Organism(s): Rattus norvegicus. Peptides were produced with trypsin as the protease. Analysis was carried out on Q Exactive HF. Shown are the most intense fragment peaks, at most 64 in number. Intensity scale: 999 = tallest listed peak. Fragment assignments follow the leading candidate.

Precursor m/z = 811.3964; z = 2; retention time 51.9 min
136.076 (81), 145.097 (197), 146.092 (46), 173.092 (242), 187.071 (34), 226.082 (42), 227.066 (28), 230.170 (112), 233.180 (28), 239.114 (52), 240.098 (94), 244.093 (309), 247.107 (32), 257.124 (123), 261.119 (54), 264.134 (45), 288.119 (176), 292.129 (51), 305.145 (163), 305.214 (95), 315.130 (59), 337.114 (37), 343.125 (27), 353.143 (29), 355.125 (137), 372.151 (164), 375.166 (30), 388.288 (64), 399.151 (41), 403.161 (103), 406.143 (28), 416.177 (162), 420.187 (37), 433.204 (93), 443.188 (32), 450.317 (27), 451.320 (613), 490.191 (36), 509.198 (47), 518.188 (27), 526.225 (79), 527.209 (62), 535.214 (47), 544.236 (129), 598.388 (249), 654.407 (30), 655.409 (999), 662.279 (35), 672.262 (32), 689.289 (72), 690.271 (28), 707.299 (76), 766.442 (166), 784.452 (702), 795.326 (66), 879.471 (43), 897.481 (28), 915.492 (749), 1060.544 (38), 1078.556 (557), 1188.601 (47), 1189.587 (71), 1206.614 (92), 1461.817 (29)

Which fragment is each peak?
[(655.41, "y_3"), (915.49, "y_5"), (784.45, "y_4"), (451.32, "y_1"), (1078.56, "y_6"), (244.09, "int. DQ"), (598.39, "y_2"), (173.09, "b_2"), (145.10, "a_2"), (288.12, "b_3"), (766.44, "y_4-H2O"), (372.15, "int. DQQ"), (416.18, "b_4"), (544.24, "b_5"), (257.12, "int. QQ"), (305.21, "cleaved tag"), (1206.61, "y_7"), (136.08, "imm. Y"), (526.23, "b_5-H2O"), (707.30, "b_6"), (689.29, "b_6-H2O"), (1189.59, "y_7-NH3"), (527.21, "b_5-NH3"), (315.13, "int. ADQ"), (292.13, "int. QY"), (1188.60, "y_7-H2O"), (535.21, "int. DQQY"), (264.13, "int. QY-CO"), (399.15, "b_4-NH3"), (1060.54, "y_6-H2O"), (420.19, "int. QQY"), (187.07, "int. AD"), (443.19, "int. ADQQ"), (690.27, "b_6-NH3"), (897.48, "y_5-H2O")]

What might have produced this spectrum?
TADQQYMEGFK[+304.2071]
Conf.: very high